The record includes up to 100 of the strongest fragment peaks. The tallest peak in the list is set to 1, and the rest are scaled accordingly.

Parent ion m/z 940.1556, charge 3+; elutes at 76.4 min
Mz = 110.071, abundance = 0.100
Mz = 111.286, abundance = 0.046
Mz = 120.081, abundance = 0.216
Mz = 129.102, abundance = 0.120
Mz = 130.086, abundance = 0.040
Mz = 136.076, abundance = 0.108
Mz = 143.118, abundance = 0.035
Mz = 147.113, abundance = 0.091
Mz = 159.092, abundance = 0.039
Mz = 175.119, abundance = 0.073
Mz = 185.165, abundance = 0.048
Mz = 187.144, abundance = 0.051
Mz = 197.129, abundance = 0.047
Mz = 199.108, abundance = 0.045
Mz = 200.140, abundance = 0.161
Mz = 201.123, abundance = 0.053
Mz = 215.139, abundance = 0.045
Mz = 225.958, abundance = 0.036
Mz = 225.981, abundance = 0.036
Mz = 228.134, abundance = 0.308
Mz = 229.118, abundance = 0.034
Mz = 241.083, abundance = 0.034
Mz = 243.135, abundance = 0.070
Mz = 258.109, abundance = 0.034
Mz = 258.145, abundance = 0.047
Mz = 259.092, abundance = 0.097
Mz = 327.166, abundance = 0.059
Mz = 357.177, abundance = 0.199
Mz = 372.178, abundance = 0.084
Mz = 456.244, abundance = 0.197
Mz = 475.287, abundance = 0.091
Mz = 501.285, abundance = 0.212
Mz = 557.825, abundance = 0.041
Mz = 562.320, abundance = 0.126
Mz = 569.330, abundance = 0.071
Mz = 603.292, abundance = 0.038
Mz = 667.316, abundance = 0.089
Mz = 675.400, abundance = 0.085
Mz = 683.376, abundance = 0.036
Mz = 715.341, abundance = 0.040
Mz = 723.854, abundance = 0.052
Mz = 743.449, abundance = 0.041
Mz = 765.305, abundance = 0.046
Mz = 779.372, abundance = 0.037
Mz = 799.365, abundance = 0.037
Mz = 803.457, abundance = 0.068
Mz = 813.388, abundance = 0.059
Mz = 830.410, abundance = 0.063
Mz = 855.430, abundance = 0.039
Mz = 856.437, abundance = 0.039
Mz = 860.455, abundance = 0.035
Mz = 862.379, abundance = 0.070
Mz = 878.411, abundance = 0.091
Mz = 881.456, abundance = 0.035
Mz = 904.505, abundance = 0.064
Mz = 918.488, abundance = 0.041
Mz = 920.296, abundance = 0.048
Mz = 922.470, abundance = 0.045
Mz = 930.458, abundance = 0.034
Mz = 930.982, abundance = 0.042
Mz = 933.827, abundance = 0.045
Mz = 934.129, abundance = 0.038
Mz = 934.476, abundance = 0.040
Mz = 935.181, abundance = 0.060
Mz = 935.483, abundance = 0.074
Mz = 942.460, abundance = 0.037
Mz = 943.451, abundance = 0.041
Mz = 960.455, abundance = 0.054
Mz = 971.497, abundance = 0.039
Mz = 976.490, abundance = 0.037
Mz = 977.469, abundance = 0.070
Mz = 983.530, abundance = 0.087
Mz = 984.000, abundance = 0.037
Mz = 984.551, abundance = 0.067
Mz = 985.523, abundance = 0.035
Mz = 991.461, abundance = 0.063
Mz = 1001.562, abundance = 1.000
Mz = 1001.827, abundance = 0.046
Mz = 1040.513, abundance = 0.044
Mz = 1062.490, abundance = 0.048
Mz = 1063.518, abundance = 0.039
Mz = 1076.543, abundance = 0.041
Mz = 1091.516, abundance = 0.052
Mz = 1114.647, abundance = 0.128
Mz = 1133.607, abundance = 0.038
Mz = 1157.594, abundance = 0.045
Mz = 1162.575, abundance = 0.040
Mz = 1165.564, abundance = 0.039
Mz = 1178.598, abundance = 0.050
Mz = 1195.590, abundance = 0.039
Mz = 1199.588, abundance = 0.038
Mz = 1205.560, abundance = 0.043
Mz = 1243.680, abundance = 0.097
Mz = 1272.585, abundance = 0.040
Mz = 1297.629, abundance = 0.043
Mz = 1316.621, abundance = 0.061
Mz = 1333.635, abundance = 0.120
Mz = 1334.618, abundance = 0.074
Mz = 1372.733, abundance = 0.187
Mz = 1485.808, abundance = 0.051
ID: NLEVLNM[Oxidation]FNNQIEELPTQISSLQK
Conf.: very likely
Chemical formula: C122H200N32O42S; Theoretical neutral mass: 2817.4219 Da; Precursor error: +8.2 ppm; Bonds covered: 20 of 23; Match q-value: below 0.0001; Protein's organism: Scophthalmus maximus; Order taken from the database: N1-L2, S21-Q23
Ion assignments:
| m/z | ion |
|---|---|
| 120.081 | imm. F |
| 129.102 | y1-H2O |
| 130.086 | y1-NH3 |
| 147.113 | y1 |
| 199.108 | int. PT |
| 200.140 | a2 |
| 201.123 | int. IS |
| 215.139 | int. LE-CO |
| 228.134 | b2 |
| 229.118 | int. EV |
| 241.083 | int. EE-H2O |
| 243.135 | int. LE |
| 258.145 | y2-NH3 |
| 259.092 | int. EE |
| 327.166 | int. PTQ |
| 357.177 | b3 |
| 372.178 | int. IEE |
| 456.244 | b4 |
| 475.287 | y4 |
| 501.285 | y9++ |
| 557.825 | y10++ |
| 562.320 | y5 |
| 569.330 | b5 |
| 675.400 | y6 |
| 683.376 | b6 |
| 803.457 | y7 |
| 813.388 | b7-NH3 |
| 830.410 | b7 |
| 904.505 | y8 |
| 934.129 | precursor-H2O+++ |
| 934.476 | precursor-NH3+++ |
| 960.455 | b8-NH3 |
| 977.469 | b8 |
| 984.551 | y9-NH3 |
| 1001.562 | y9 |
| 1063.518 | a9 |
| 1091.516 | b9 |
| 1114.647 | y10 |
| 1205.560 | b10 |
| 1243.680 | y11 |
| 1333.635 | b11 |
| 1372.733 | y12 |
| 1485.808 | y13 |

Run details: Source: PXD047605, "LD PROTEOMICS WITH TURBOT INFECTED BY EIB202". Taxon: Scophthalmus maximus. Recorded for this sample: material: liver lipid droplets; time: 48 hours post-injection; treatment: PBS injection (control). The protein sample was treated with trypsin for digestion. Precursors were fragmented using HCD; instrument: Q Exactive HF.